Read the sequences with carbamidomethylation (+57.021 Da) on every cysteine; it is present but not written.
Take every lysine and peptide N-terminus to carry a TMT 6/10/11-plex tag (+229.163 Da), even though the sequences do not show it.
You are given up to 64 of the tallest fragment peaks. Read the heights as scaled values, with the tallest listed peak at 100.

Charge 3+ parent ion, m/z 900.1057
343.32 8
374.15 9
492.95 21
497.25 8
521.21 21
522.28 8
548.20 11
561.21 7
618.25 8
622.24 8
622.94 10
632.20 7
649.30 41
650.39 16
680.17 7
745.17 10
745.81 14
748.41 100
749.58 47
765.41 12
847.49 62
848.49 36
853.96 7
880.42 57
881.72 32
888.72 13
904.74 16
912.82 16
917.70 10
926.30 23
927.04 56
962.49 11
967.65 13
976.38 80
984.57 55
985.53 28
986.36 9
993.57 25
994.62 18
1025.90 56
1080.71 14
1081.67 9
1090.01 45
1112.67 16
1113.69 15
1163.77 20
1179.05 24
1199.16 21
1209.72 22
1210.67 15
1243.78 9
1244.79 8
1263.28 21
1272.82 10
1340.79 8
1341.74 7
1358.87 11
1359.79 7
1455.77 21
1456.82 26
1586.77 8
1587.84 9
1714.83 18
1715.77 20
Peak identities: y6 748.41, b15++ 976.38, y7 847.49, b6 880.42, b16++ 1025.90, y8 984.57, y6 iso1 749.58, b17++ 1090.01, y5 649.30, y7 iso1 848.49, y8 iso1 985.53, b7 993.57, b14++ 926.30, b9 1209.72, y4 521.21, b11 1455.77, y8++ 492.95, b13 iso1 1715.77, b7 iso1 994.62, b13 1714.83, y9 1112.67, y5 iso1 650.39, b9 iso1 1210.67, y9 iso1 1113.69, b17-H2O++ or b8 1080.71, y12++ 745.81, y16++ 967.65, b5 765.41, y3 374.15, y10 1243.78, b12 iso1 1587.84, y10++ 622.24, b7++ or y12+++ 497.25, y10 iso1 1244.79, b12 1586.77, b1 343.32, b4 618.25, b10 1340.79, y4 iso1 522.28, b10 iso1 1341.74, y5-NH3 632.20, b3 561.21, y11++ 680.17
Top hit: ISMGFDLSEMDMQHVVQFAQR
Match confidence: 99%
Not ruled out: n/a
Modified residues: only the fixed ones; Intensity explained: 75%; Cleavages seen: 16 of 20; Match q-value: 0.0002; Source protein: Nucleolar protein 56 (PAPYR_10545, A0ABQ8UBD6); Measured neutral mass: 2697.295 Da; Order not fixed by the main ion series: S2-M3, S8-E9, A19-R21

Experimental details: Organism(s): Paratrimastix pyriformis. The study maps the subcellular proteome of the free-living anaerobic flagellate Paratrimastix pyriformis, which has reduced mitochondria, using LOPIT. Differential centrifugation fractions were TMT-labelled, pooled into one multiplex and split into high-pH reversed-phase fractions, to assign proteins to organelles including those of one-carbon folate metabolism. Recorded for this sample: material: cells; tmt channels: differential centrifugation subcellular fractions (LOPIT). The digesting enzyme was trypsin. The instrument was Orbitrap Fusion, and the fragmentation method was CID. MS2 resolution: low (0.5 m/z tolerance).